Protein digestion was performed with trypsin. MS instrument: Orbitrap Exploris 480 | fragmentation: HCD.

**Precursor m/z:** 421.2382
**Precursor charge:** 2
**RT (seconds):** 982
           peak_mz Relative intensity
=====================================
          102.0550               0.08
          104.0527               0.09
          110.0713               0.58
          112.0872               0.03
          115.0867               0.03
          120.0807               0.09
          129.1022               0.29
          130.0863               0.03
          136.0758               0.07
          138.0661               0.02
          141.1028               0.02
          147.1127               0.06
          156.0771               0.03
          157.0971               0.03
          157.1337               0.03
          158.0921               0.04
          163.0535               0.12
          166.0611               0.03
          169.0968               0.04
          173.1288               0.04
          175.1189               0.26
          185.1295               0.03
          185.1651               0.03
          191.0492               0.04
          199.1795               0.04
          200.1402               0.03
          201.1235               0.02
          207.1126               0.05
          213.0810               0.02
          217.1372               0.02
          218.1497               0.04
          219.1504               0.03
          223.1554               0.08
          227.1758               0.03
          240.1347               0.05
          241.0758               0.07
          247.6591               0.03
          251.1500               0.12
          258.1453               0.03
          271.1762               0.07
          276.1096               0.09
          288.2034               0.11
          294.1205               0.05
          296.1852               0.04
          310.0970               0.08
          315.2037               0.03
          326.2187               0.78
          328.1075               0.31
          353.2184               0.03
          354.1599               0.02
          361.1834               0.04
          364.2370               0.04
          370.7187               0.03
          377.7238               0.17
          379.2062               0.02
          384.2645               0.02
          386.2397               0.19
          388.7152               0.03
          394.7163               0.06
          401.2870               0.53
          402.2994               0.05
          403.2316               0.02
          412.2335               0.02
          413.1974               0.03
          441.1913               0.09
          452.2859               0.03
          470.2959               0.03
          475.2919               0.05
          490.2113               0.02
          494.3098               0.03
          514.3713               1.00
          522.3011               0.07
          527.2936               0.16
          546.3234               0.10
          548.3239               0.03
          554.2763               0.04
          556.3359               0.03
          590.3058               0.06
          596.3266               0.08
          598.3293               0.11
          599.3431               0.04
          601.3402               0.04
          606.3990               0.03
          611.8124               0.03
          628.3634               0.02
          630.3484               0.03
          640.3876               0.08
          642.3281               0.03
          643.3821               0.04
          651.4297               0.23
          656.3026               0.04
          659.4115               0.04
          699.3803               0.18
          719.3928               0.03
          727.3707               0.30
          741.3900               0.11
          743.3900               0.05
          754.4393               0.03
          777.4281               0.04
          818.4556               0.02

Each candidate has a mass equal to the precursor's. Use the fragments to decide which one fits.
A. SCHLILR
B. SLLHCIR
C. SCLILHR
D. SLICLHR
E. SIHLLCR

Answer: A, SCHLILR.

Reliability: 99%
Fragment ions: 110.0713 immonium H; 112.0872 immonium R-17; 158.0921 y1-17; 163.0535 a2; 175.1189 y1; 191.0492 b2; 199.1795 int LI-28; 213.0810 int CH-28; 223.1554 int HL-28; 227.1758 int LI; 241.0758 int CH; 251.1500 int HL; 271.1762 y2-17; 288.2034 y2; 310.0970 b3-18; 326.2187 y5^2; 328.1075 b3; 354.1599 int CHL; 364.2370 int HLI; 377.7238 y6^2; 384.2645 y3-17; 401.2870 y3; 412.2335 p-18^2; 413.1974 a4; 441.1913 b4; 514.3713 y4; 554.2763 b5; 651.4297 y5; 754.4393 y6
Likely co-fragmented peptide: KLEVMIAAKEK [z=3] - 147.1127 y1; 470.2959 b4; 546.3234 y5; 601.3402 b5; 659.4115 y6